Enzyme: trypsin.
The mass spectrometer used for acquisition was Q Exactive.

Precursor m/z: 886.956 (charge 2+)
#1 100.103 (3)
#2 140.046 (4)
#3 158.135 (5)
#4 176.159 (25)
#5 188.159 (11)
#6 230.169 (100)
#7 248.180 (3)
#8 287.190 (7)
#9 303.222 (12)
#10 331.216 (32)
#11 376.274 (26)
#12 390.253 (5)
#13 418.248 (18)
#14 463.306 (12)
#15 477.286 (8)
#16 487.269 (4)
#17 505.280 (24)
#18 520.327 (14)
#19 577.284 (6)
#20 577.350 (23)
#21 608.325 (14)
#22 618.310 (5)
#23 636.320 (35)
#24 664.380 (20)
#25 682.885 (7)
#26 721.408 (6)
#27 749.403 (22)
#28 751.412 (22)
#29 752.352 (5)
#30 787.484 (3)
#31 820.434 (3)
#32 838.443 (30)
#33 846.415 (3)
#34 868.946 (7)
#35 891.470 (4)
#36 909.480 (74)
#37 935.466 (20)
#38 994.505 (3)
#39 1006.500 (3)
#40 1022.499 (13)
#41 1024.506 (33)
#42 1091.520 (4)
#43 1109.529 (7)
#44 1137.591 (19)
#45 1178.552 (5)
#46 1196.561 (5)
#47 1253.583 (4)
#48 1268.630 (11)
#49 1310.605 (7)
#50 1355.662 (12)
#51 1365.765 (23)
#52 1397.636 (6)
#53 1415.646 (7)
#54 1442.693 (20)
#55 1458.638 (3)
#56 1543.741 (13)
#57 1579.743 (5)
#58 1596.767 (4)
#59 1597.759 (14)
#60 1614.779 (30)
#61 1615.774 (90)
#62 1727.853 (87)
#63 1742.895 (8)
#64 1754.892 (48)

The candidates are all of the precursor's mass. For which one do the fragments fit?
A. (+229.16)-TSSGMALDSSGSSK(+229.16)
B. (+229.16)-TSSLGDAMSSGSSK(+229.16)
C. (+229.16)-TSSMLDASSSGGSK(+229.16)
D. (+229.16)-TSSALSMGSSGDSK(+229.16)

Option C, (+229.16)-TSSMLDASSSGGSK(+229.16). Matched b and y ions stand at 10 for A, 10 for B, 25 for C and 10 for D.

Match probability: 0.99
Peaks accounted for: 376.274 = y1 +K(+229.16) | 463.306 = y2 +S | 520.327 = y3 +G | 577.350 = y4 +G | 664.380 = y5 +S | 751.412 = y6 +S | 838.443 = y7 +S | 909.480 = y8 +A | 1024.506 = y9 +D | 1137.591 = y10 +L | 1268.630 = y11 +M | 1355.662 = y12 +S | 1442.693 = y13 +S | 331.216 = b1 +(+229.16)-T | 418.248 = b2 +S | 505.280 = b3 +S | 636.320 = b4 +M | 749.403 = b5 +L | 935.466 = b7 +DA | 1022.499 = b8 +S | 1109.529 = b9 +S | 1196.561 = b10 +S | 1253.583 = b11 +G | 1310.605 = b12 +G | 1397.636 = b13 +S | 820.434 = y7-H2O | 891.470 = y8-H2O | 1006.500 = y9-H2O | 487.269 = b3-H2O | 618.310 = b4-H2O | 846.415 = b6-H2O | 1091.520 = b9-H2O | 1178.552 = b10-H2O | 303.222 = a1 | 390.253 = a2 | 477.286 = a3 | 608.325 = a4 | 721.408 = a5 | 994.505 = a8 | 230.169 = whole tag